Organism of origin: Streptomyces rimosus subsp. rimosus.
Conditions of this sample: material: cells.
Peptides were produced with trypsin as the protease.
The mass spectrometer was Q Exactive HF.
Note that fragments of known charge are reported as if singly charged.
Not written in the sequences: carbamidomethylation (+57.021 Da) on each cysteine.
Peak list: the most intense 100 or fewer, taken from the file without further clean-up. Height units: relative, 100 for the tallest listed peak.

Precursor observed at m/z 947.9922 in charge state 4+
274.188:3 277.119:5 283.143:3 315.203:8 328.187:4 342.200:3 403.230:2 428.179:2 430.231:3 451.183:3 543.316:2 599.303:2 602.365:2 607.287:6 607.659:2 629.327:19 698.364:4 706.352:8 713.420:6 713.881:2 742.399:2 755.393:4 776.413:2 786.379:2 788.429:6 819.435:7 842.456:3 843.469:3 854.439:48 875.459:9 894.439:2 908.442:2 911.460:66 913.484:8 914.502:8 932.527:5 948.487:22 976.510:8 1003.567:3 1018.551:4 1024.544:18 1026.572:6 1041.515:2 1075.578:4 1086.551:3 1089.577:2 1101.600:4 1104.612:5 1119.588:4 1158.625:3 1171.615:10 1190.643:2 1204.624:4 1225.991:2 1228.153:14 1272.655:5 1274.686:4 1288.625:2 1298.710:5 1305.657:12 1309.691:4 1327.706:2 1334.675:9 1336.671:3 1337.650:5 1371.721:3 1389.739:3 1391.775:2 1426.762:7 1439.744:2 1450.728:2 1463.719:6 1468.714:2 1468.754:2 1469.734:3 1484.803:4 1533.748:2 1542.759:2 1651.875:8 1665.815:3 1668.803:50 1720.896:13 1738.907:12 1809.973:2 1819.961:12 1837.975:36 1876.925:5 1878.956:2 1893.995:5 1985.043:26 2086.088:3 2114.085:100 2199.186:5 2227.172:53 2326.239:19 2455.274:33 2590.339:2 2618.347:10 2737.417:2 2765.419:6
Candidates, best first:
1. VLRPGGTYFAQHVGPASVFELVEYFLGPQPEEVR, 99%
Mods: none
Molecular formula: C177H262N44O49
Calculated mass: 3787.9362 Da
Share of listed intensity explained: 64%
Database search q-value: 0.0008
Source protein: Methyltransferase type 11 domain-containing protein (SRIMR7_18250, A0ABY3Z2W7)
Organism: Streptomyces rimosus
Observed mass: 3787.940 Da
Peak assignments: 274.188 = y2, 403.230 = y3, 629.327 = y5, 854.439 = y7, 911.460 = y8, 1024.544 = y9, 1171.615 = y10, 1334.675 = y11, 1463.719 = y12, 1190.643 = b11, 1426.762 = b13, 713.881 = b13²⁺, 742.399 = b14²⁺, 1651.875 = b16, 1738.907 = b17, 1837.975 = b18, 1985.043 = b19, 2114.085 = b20, 2227.172 = b21, 2326.239 = b22, 2455.274 = b23, 1228.153 = b23²⁺, 2618.347 = b24, 2765.419 = b25, 1439.744 = b26²⁺, 894.439 = y8-NH3, 1720.896 = b17-H2O, 1819.961 = b18-H2O, 1809.973 = a18, 2086.088 = a20, 2199.186 = a21, 2590.339 = a24, 2737.417 = a25, 277.119 = internal-FE, 283.143 = internal-GPQ, 342.200 = internal-ELV